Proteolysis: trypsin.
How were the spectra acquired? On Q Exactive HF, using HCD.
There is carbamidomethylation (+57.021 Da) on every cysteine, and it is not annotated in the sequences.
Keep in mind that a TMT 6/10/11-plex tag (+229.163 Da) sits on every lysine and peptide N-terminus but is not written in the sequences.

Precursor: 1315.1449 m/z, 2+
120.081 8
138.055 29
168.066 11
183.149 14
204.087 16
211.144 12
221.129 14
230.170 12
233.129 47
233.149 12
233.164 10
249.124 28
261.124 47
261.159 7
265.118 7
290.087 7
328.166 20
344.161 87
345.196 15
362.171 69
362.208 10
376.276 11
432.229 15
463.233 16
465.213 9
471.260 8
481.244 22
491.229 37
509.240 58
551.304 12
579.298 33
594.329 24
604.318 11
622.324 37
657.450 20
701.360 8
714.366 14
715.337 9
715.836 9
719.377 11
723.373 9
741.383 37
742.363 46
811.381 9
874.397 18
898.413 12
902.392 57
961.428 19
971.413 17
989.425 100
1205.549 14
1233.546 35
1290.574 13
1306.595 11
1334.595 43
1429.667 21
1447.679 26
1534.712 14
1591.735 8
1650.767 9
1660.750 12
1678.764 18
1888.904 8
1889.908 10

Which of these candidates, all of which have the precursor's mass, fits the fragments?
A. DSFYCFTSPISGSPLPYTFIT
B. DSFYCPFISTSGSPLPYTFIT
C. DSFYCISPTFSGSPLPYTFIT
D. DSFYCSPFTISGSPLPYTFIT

Answer: D
For the b and y ions, the match counts are 13 for A, 12 for B, 12 for C and 15 for D.

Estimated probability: 99%
Labelled peaks:
ion	m/z
F immonium	120.08
cleaved tag	230.17
y2	233.15
int(PYT-H2O)	344.16
b1	345.20
int(PYT)	362.17
y3-H2O	362.21
b2	432.23
int(PLPY)	471.26
int(PYTF)	509.24
a3	551.30
b3	579.30
int(PYTFI)	622.32
a4	714.37
int(PLPYTF)	719.38
y6-H2O	723.37
y6	741.38
b4	742.36
a5	874.40
b5	902.39
a6	961.43
b6-H2O	971.41
b6	989.43
a8	1205.55
b8	1233.55
a9	1306.60
b9	1334.60
b10-H2O	1429.67
b10	1447.68
b11	1534.71
b12	1591.74
a13	1650.77
b13-H2O	1660.75
b13	1678.76
b15	1888.90
b15 13C	1889.91